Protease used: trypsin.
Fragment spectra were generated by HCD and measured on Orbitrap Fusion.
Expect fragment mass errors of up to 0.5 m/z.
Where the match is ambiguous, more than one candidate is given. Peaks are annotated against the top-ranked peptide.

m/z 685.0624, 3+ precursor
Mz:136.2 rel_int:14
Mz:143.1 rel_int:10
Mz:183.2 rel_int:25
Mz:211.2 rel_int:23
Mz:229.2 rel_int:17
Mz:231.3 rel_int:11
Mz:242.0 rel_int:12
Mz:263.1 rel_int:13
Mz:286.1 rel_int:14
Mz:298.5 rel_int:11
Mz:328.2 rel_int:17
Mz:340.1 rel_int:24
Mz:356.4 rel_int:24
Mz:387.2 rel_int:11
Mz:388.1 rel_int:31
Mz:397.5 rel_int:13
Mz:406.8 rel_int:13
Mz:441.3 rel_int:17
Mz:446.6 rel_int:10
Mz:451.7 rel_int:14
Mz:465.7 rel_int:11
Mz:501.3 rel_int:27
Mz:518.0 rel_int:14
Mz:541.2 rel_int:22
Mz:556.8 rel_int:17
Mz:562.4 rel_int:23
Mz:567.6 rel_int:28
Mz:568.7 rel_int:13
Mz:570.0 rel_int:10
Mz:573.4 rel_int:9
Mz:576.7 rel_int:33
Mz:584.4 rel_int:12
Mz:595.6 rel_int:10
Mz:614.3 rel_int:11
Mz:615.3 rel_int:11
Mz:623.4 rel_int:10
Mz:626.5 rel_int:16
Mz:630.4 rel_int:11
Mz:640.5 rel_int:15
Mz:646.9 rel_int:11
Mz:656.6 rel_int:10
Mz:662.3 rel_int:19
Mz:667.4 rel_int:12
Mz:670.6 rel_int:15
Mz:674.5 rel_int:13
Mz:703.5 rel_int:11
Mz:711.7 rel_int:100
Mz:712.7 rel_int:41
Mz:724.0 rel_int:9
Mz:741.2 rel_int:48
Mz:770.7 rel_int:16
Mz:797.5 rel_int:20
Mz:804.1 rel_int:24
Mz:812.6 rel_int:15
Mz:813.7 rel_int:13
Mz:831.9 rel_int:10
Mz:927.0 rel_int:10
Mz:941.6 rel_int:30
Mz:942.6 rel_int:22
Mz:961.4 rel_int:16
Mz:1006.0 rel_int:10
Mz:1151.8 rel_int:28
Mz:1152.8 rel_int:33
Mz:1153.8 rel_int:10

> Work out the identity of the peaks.
ion	m/z
y4	388.1
y5 +L	501.3
y6 +L	614.3
y7^2+ +P	356.4
y8 +T	812.6
y9 +E	941.6
y11 +PL	1151.8
y11^2+	576.7
b2 +AA	143.1
b6	541.2
b7 +V	640.5
b11^2+	556.8
y2-NH3	229.2
y7 or b14-H2O^2+	711.7
immonium Y	136.2
y9 iso1	942.6

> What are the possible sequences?
- AAVADIVYVPLETPLLAAAR, probability 99%

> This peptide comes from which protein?
Shikimate dehydrogenase (NADP(+)) (aroE, B7KUC5), residues 223 to 242.